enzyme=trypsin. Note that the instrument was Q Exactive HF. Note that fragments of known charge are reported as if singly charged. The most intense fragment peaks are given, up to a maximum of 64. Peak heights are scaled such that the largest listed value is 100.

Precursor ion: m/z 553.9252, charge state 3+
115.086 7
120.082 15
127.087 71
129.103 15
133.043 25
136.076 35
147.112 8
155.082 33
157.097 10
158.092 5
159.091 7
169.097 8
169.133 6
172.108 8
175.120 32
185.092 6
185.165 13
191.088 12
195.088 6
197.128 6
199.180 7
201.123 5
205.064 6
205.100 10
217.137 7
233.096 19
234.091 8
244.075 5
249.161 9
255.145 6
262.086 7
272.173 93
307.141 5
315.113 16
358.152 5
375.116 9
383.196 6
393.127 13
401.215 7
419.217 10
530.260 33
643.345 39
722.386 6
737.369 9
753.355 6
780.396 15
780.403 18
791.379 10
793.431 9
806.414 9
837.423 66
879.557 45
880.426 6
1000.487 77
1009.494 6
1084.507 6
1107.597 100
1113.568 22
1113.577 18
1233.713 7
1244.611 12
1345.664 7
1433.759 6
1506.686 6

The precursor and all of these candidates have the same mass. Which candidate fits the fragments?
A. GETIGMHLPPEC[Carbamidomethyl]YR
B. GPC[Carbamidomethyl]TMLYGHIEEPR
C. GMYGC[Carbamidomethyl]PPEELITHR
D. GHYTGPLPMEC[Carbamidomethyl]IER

B, i.e. GPC[Carbamidomethyl]TMLYGHIEEPR.

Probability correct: 0.99
Ions assigned: 127.087 a2; 133.043 immonium C(cam); 136.076 immonium Y; 155.082 b2; 158.092 y1-NH3; 175.120 y1; 195.088 internal GH; 205.100 internal TM-CO; 233.096 internal TM; 234.091 internal C[Carbamidomethyl]T-CO; 244.075 internal C[Carbamidomethyl]T-H2O; 255.145 y2-NH3; 262.086 internal C[Carbamidomethyl]T; 272.173 y2; 315.113 b3; 358.152 internal YGH; 375.116 internal C[Carbamidomethyl]TM-H2O; 393.127 internal C[Carbamidomethyl]TM; 401.215 y3; 419.217 y7^2; 530.260 y4; 643.345 y5; 753.355 y12^2; 780.403 y6; 837.423 y7; 1000.487 y8; 1113.568 y9; 1244.611 y10; 1345.664 y11